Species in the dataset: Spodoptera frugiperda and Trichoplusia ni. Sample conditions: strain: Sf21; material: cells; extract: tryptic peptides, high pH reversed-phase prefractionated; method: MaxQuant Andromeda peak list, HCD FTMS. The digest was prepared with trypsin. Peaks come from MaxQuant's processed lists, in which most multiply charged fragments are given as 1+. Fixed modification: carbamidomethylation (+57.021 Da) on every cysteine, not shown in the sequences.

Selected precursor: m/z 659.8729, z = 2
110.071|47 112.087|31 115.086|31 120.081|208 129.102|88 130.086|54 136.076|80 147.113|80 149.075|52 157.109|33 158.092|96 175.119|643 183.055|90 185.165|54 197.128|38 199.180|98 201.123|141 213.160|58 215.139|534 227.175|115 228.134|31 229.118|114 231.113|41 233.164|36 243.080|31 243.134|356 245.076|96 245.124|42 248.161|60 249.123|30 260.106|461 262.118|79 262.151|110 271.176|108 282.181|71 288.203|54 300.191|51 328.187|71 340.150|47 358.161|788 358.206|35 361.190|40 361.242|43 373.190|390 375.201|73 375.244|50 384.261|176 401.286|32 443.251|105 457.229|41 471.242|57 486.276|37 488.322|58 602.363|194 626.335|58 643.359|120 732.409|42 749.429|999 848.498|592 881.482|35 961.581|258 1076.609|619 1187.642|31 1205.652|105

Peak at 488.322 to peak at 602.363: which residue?
A gap of 114.041 fits asparagine (N), residue mass 114.043.

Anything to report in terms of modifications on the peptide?
No reportable modification.

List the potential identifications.
LEDLVFNLLSR
How sure: 0.99

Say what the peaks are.
R-NH3 immonium = 112.09, F immonium = 120.08, y1-H2O = 157.11, y1-NH3 = 158.09, y1 = 175.12, int(LV-CO) = 185.17, int(LL-CO) = 199.18, int(LS) = 201.12, int(LV) = 213.16, a2 = 215.14, int(LL) = 227.18, int(NL) = 228.13, int(DL) = 229.12, b2 = 243.13, int(ED) = 245.08, y2-NH3 = 245.12, int(FN) = 262.12, y2 = 262.15, int(DLV) = 328.19, b3-H2O = 340.15, b3 = 358.16, y3-NH3 = 358.21, int(FNL) = 375.20, a4 = 443.25, int(EDLV) = 457.23, b4 = 471.24, y4 = 488.32, y5 = 602.36, y6-NH3 = 732.41, y6 = 749.43, y7 = 848.50, y8 = 961.58, y9 = 1076.61, y10-H2O = 1187.64, y10 = 1205.65

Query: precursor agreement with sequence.
The theoretical value, m/z 659.8719, yields a relative error of +1.5 ppm.